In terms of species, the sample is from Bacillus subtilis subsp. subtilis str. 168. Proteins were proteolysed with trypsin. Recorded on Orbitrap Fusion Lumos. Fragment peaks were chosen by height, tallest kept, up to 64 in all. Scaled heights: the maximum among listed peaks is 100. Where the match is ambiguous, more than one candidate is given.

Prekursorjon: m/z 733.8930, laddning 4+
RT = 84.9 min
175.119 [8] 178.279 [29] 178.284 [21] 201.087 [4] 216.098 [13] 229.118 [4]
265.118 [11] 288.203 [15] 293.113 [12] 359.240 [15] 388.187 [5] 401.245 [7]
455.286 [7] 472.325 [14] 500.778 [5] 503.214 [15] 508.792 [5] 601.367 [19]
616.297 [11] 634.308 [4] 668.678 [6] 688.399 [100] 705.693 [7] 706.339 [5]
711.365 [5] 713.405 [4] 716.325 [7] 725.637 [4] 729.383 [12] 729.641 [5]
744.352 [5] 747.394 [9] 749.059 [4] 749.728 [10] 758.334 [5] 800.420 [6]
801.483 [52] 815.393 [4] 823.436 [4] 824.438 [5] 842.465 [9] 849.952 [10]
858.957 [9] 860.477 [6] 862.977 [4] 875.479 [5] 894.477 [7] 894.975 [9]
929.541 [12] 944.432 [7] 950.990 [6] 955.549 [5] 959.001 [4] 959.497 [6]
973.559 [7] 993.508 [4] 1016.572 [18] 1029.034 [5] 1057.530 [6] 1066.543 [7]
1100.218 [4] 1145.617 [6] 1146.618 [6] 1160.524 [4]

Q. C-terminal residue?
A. R, that is, arginine.

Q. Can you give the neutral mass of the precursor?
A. 2931.543 Da, where the mass equals 4 times (m/z − 1.00728).

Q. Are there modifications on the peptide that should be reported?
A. No, there is none to report.

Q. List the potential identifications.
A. EYIDILLLSVKDENAAESQISELALR (confidence 0.99)

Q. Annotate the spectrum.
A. {"y1": 175.119, "internal-AE": 201.087, "internal-SQ": 216.098, "internal-ID": 229.118, "a2": 265.118, "y2": 288.203, "b2": 293.113, "y3": 359.240, "b3-H2O": 388.187, "y7(2+)": 401.245, "internal-IDIL": 455.286, "y4": 472.325, "b4-H2O": 503.214, "y9(2+)": 508.792, "y5": 601.367, "b5-H2O": 616.297, "b5": 634.308, "y6": 688.399, "prec-NH3(4+)": 729.641, "b6": 747.394, "y7": 801.483, "b14(2+)": 823.436, "b7-H2O": 842.465, "b15-H2O(2+)": 849.952, "b15(2+)": 858.957, "b7": 860.477, "b16(2+)": 894.477, "b16(2+) M+1": 894.975, "y8": 929.541, "b8-H2O": 955.549, "b17(2+)": 959.001, "b17(2+) M+1": 959.497, "b8": 973.559, "b18-H2O(2+)": 993.508, "y9": 1016.572, "b19-H2O(2+)": 1057.530, "b19(2+)": 1066.543, "y10": 1145.617, "y10 M+1": 1146.618}

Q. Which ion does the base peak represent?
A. m/z 688.399: y6, the last 6 residues (SELALR), charge 1+.

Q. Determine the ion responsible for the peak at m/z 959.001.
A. m/z 959.001, ion b17(2+), the first 17 residues (EYIDILLLSVKDENAAE), charge 2+.

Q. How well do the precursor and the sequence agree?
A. Expected m/z 733.8933; deviation -0.4 ppm.

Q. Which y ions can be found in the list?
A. y1, y2, y3, y4, y5, y6, y7, y8, y9 and y10.